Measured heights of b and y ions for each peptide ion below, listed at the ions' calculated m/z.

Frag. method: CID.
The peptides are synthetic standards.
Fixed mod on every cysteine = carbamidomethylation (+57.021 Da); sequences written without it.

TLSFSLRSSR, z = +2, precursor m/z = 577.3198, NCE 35
175.1190;38.2 (y1)
215.1390;39.6 (b2)
262.1510;19.8 (y2)
302.1711;23.0 (b3)
309.6877;12.4 (y5^2+)
349.1830;66.9 (y3)
353.2037;11.8 (y6^2+)
403.2320;16.0 (b7^2+)
426.7379;41.6 (y7^2+)
449.2395;39.6 (b4)
470.2540;100.0 (y8^2+)
505.2841;22.8 (y4)
526.7960;66.6 (y9^2+)
536.2715;19.9 (b5)
618.3682;20.7 (y5)
649.3555;16.9 (b6)
705.4002;26.5 (y6)
805.4567;43.2 (b7)
852.4686;7.1 (y7)
892.4887;22.3 (b8)
939.5007;38.5 (y8)
979.5208;76.1 (b9)
1052.5847;2.5 (y9)

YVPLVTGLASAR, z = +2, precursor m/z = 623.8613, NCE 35
175.1190;0.1 (y1)
246.1561;0.6 (y2)
263.1390;3.7 (b2)
333.1881;2.7 (y3)
338.1928;0.1 (y7^2+)
360.1918;0.2 (b3)
404.2252;2.3 (y4)
444.2691;0.1 (y9^2+)
473.2758;1.1 (b4)
492.7955;100.0 (y10^2+)
517.3093;1.2 (y5)
542.3297;0.4 (y11^2+)
572.3442;4.1 (b5)
574.3307;4.7 (y6)
673.3920;2.7 (b6)
675.3784;7.1 (y7)
730.4134;0.6 (b7)
774.4468;4.0 (y8)
843.4974;1.5 (b8)
887.5309;0.7 (y9)
914.5346;2.6 (b9)
984.5837;16.8 (y10)
1001.5666;0.9 (b10)
1072.6038;0.2 (b11)
1083.6521;0.1 (y11)

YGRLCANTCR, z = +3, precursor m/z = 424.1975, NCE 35
168.0784;0.2 (y2^2+)
175.1190;1.8 (y1)
189.1002;0.2 (b3^2+)
218.6023;1.8 (y3^2+)
221.0921;1.8 (b2)
245.6423;2.2 (b4^2+)
275.6237;2.5 (y4^2+)
325.6576;10.3 (b5^2+)
335.1496;9.6 (y2)
361.1761;22.5 (b6^2+)
377.1932;3.4 (b3)
391.1576;3.0 (y6^2+)
418.1976;100.0 (b7^2+)
436.1973;24.8 (y3)
447.6996;1.7 (y7^2+)
468.7214;3.4 (b8^2+)
490.2773;5.2 (b4)
525.7502;6.2 (y8^2+)
548.7368;1.5 (b9^2+)
550.2402;22.7 (y4)
554.2609;39.5 (y9^2+)
621.2773;9.7 (y5)
650.3079;4.6 (b5)
721.3450;5.9 (b6)
781.3080;0.5 (y6)
835.3879;1.5 (b7)
936.4356;0.1 (b8)
1096.4663;0.1 (b9)

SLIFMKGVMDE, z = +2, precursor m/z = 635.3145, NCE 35
201.1234;12.4 (b2)
263.0874;32.6 (y2)
314.2074;24.0 (b3)
389.2200;0.5 (b7^2+)
394.1279;38.9 (y3)
405.1802;0.3 (y7^2+)
461.2758;12.7 (b4)
478.7144;3.5 (y8^2+)
493.1963;2.0 (y4)
504.2745;5.1 (b9^2+)
535.2565;47.7 (y9^2+)
550.2177;22.4 (y5)
561.7880;25.2 (b10^2+)
592.3163;18.3 (b5)
678.3127;22.1 (y6)
720.4113;17.0 (b6)
777.4327;2.5 (b7)
809.3532;43.9 (y7)
876.5012;79.8 (b8)
956.4216;100.0 (y8)
1007.5417;69.5 (b9)
1069.5056;46.3 (y9)
1122.5686;21.5 (b10)
1182.5897;0.1 (y10)

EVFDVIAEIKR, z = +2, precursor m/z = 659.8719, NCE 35
229.1183;7.8 (b2)
303.2139;8.6 (y2)
308.6925;0.7 (y5^2+)
365.2345;1.4 (y6^2+)
376.1867;1.9 (b3)
414.7687;16.7 (y7^2+)
416.2980;20.4 (y3)
472.2822;11.2 (y8^2+)
491.2137;18.9 (b4)
545.3406;91.6 (y4)
545.8164;91.6 (y9^2+)
590.2820;23.5 (b5)
595.3506;13.5 (y10^2+)
616.3777;96.0 (y5)
703.3661;6.2 (b6)
729.4617;100.0 (y6)
774.4033;3.7 (b7)
828.5302;31.7 (y7)
903.4458;6.1 (b8)
943.5571;26.5 (y8)
1016.5299;5.5 (b9)
1090.6255;22.2 (y9)
1144.6249;2.7 (b10)
1189.6940;1.0 (y10)